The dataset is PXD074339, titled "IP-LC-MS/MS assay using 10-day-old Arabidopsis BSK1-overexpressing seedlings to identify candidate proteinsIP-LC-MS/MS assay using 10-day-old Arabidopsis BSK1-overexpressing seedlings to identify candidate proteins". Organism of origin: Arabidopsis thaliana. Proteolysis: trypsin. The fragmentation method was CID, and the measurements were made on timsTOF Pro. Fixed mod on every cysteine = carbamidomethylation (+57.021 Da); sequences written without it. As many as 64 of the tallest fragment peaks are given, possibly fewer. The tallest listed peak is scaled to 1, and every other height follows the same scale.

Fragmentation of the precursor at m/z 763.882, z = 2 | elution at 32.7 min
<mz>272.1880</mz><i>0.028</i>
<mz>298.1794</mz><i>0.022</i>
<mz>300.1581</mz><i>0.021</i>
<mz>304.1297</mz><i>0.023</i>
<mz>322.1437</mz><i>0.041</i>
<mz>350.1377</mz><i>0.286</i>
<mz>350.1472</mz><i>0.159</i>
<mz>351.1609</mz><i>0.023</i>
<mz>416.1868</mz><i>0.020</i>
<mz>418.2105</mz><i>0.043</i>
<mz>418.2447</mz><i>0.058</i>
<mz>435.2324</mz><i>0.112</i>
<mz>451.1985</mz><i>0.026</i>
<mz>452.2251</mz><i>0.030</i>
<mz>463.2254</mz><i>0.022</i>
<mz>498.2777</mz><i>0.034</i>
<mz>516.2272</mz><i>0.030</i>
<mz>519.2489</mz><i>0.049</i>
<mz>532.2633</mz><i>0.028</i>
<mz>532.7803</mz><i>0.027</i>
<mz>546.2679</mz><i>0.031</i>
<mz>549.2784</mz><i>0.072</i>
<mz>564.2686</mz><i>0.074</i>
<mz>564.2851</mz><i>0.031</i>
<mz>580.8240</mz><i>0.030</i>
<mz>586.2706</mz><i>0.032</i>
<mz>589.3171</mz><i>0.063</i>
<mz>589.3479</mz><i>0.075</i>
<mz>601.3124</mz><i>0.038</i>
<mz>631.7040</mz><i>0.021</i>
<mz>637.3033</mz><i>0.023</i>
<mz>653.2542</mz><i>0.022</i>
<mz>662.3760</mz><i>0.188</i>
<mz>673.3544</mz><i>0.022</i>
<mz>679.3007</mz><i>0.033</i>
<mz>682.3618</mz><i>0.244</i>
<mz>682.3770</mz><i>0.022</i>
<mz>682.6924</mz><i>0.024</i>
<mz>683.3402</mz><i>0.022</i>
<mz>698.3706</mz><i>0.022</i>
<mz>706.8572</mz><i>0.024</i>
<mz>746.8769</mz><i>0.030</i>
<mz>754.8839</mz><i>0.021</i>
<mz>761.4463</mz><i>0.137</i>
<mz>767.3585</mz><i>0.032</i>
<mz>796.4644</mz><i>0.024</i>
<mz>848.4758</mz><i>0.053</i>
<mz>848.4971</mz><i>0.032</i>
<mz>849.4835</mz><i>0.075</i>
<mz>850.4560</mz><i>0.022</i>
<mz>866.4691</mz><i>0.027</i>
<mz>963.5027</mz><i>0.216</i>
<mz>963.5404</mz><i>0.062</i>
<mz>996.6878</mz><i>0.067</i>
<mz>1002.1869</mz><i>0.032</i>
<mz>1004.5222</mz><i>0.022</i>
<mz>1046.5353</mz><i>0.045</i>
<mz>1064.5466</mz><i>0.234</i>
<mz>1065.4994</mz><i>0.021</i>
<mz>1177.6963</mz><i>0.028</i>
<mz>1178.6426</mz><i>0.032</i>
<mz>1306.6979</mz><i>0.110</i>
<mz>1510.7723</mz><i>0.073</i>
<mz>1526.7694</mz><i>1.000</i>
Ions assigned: 418.24: y3 +KDR; 549.28: y4 +M; 662.38: y5 +I; 761.45: y6 +V; 848.48: y7 +S; 963.50: y8 +D; 1064.55: y9 +T; 532.78: y9²⁺; 589.32: y10²⁺ +I; 1306.70: y11 +E; 682.36: y12²⁺ +G; 350.14: b3 +YGE; 463.23: b4 +I; 564.27: b5 +T; 679.30: b6 +D; 532.26: y4-NH3; 1046.54: y9-H2O; 673.35: y12-H2O²⁺; 546.27: b5-H2O; 322.14: a3; 754.88: prec-H2O²⁺; 1526.77: prec; 300.16: GEI internal
Possible sequences:
1. YGEITDSVIMKDR [0.99]
Chemical formula: C65H107N17O23S
Calculated mass: 1525.7446 Da
Share of listed intensity explained: 66%
Bonds covered: 10 of 12
Measured neutral mass: 1525.749 Da